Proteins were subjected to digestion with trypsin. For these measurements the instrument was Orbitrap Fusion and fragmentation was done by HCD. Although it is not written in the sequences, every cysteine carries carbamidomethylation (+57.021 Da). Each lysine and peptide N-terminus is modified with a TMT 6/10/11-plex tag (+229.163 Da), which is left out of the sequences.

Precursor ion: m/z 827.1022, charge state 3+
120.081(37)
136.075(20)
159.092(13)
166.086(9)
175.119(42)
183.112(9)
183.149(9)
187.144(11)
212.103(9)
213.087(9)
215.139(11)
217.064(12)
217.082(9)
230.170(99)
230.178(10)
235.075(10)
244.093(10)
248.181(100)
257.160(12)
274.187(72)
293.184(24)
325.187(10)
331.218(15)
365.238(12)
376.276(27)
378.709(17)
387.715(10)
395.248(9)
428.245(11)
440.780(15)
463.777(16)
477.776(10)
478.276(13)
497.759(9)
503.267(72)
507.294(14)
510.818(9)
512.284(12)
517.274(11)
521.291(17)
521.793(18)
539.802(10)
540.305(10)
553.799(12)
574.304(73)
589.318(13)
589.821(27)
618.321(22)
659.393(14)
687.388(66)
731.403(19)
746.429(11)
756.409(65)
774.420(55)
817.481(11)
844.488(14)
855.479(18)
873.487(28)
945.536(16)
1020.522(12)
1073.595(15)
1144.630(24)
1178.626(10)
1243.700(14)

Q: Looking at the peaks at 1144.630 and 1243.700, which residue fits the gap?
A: Subtraction gives 99.070, which matches the residue mass of valine (V) (99.068).

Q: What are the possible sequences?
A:
* TGDAISVM[Oxidation]SEVAQTLLTQDVR (99%)

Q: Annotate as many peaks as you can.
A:
y1 +R: 175.119
y2 +V: 274.187
y4 +QD: 517.274
y5 +T: 618.321
y6 +L: 731.403
y7 +L: 844.488
y8 +T: 945.536
y9 +Q: 1073.595
y10 +A: 1144.630
y11 +V: 1243.700
b1 +T: 331.218
b3 +GD: 503.267
b4 +A: 574.304
b5 +I: 687.388
b6 +S: 774.420
b7 +V: 873.487
b8 +M[Oxidation]: 1020.522
y2-NH3: 257.160
b6-H2O: 756.409
b7-H2O: 855.479
a5: 659.393
a6: 746.429
internal TL-CO: 187.144
internal TL: 215.139
internal M[Oxidation]S-H2O: 217.064
internal SE: 217.082
internal M[Oxidation]S: 235.075
internal QD: 244.093
cleaved tag: 230.170

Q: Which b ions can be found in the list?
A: b1, b3, b4, b5, b6, b7 and b8.

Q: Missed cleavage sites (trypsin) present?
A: Zero.

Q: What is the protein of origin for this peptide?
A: 1-acyl-sn-glycerol-3-phosphate acyltransferase (Agpat1, F7EQT9), residues 233 to 253.

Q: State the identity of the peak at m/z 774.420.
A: m/z 774.420 = b6; the first 6 residues (TGDAIS), charge 1+.